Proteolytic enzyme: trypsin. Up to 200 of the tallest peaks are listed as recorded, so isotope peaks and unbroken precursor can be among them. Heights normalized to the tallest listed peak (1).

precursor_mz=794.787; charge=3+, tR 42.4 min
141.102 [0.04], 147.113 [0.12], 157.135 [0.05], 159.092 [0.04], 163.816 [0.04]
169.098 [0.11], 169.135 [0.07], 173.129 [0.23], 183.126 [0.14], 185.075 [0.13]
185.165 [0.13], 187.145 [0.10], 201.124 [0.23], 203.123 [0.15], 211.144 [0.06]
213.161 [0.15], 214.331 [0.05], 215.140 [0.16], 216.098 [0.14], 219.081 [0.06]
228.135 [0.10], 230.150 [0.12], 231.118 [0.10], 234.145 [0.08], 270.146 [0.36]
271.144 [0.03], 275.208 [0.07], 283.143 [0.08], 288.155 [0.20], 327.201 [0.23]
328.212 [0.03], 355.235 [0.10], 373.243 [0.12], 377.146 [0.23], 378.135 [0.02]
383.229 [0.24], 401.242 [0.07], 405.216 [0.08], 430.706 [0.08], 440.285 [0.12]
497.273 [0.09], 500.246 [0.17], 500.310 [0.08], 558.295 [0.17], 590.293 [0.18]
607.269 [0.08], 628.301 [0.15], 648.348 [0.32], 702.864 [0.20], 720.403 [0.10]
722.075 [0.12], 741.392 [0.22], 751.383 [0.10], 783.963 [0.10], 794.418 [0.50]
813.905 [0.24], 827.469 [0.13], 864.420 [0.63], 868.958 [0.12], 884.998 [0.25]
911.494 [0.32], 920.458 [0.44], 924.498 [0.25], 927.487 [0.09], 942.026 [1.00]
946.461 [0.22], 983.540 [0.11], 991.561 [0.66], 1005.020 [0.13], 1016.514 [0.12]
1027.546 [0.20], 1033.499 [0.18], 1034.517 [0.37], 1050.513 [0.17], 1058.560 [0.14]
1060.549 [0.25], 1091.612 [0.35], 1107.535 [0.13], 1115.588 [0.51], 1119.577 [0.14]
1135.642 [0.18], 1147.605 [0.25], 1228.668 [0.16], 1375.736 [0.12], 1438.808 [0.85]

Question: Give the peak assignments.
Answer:
y1+ 147.113
a2+ 173.129
int LV-CO 185.165
b2+ 201.124
int PI 211.144
int LV 213.161
int NT 216.098
int TK 230.150
y2+ 234.145
b3-H2O+ 270.146
b3+ 288.155
int LVN 327.201
int LLQ 355.235
a4+ 373.243
b4-H2O+ 383.229
b4+ 401.242
int TKPI 440.285
y4+ 500.246
b5+ 500.310
y10++ 558.295
y5+ 628.301
y6+ 741.392
y14++ 783.963
y16++ 884.998
y8+ 911.494
y17++ 942.026
y18++ 991.561
y9+ 1058.560
y20++ 1091.612
y10+ 1115.588
y11+ 1228.668
y13+ 1438.808

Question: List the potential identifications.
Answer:
1. LSSLVNTTKPIIGFGLLQHESK | near certain, 99%

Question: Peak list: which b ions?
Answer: b2, b3, b4 and b5.

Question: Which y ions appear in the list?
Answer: y1, y2, y4, y5, y6, y8, y9, y10, y11, y13, y14, y16, y17, y18 and y20.